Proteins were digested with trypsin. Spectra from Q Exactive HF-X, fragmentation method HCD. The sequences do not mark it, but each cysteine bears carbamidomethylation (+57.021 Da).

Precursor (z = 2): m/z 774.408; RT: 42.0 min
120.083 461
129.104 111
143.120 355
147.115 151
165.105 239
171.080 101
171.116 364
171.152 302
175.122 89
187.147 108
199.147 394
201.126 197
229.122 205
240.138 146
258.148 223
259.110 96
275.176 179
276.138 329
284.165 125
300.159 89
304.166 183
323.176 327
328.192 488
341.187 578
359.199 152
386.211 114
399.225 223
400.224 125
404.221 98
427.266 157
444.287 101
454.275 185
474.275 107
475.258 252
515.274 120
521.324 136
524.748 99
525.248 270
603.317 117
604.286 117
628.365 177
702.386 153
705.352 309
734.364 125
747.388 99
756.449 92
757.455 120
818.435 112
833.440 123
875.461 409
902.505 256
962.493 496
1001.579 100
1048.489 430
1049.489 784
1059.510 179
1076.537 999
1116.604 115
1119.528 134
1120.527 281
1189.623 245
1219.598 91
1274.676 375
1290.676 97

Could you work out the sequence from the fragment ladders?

Precursor record: m/z 774.408 | charge 2+ | neutral mass 1546.801 Da.

y series from the C-terminal end, starting value H2O + H+ (19.018):
y1 147.115: +128.097 = K
y2 275.176: +128.061 = Q
y3 404.221: +129.045 = E
y4 475.258: +71.037 = A
y6 705.352: +230.094 = a gap consistent with E + T, or M + V
y7 818.435: +113.083 = L/I
y8 875.461: +57.026 = G
y9 962.493: +87.032 = S
y10 1076.537: +114.044 = N
y11 1189.623: +113.086 = L/I
y12 1290.676: +101.053 = T
Between the last y ion and the whole peptide (MH+): 257.13 = a gap consistent with A + W, or E + K, or R + T

b series (read from the N-terminus; start 1.007, a proton):
b2 171.116: +170.109 = a gap consistent with A + V, or G + L/I
b3 258.148: +87.032 = S
b4 359.199: +101.051 = T

Partial sequence: [gap 170.109]STLNSGL[gap 230.094]AEQK. Mass does not tell L from I, so L stands for either.

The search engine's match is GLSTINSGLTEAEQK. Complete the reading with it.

The gap of 170.109 is GL, calculated 170.106.
The gap of 230.094 is TE, calculated 230.090.
Peptide mass: 1546.784 Da (calculated).

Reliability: 99%
Assignments: y1 +K = 147.115; y2 +Q = 275.176; y3 +E = 404.221; y4 +A = 475.258; y6 +TE = 705.352; y7 +L = 818.435; y8 +G = 875.461; y9 +S = 962.493; y10 +N = 1076.537; y11 +I = 1189.623; y12 +T = 1290.676; b2 +GL = 171.116; b3 +S = 258.148; b4 +T = 359.199; y1-H2O = 129.104; y3-H2O = 386.211; y10-NH3 = 1059.510; b3-H2O = 240.138; b4-H2O = 341.187; b5-H2O = 454.275; a2 = 143.120; internal-NSG = 259.110